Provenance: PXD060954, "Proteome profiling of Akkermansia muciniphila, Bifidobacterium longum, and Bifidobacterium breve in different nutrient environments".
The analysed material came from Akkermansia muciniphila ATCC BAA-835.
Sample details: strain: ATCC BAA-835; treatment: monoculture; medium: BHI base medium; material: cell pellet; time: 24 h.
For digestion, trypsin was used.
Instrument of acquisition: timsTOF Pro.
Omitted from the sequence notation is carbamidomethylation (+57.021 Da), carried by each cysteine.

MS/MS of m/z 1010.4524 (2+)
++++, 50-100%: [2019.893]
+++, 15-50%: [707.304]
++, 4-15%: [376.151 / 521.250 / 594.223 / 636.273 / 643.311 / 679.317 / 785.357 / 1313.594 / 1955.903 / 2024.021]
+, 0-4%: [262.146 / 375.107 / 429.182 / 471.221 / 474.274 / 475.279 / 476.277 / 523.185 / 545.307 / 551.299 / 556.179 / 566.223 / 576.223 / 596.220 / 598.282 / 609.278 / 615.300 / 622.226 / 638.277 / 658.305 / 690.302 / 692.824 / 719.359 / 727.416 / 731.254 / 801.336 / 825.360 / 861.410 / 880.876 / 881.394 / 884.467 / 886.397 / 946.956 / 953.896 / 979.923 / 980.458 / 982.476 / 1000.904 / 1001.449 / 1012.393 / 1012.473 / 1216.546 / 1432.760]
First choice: LM[+15.9949]DM[+15.9949]LAPGGSMVTYGAMSR, probability 99%
Chemical formula: C83H138N22O28S4
Monoisotopic mass: 2018.8934 Da
Organism: Akkermansia muciniphila
Observed mass: 2018.890 Da
Stretches of unproven order: M2-D3, G8-V12, T13-Y14, G15-M17, S18-R19
What each peak is: y2 (262.146); b3 (376.151); y5 (521.250); b4 (523.185); b5 (636.273); b6-CH4SO (643.311); a6 (679.317); y14^2 (692.824); b6 (707.304); y7 (785.357); y18^2 (953.896); parent-H2O^2 (1001.449); y12 (1216.546); y13 (1313.594); parent (2019.893)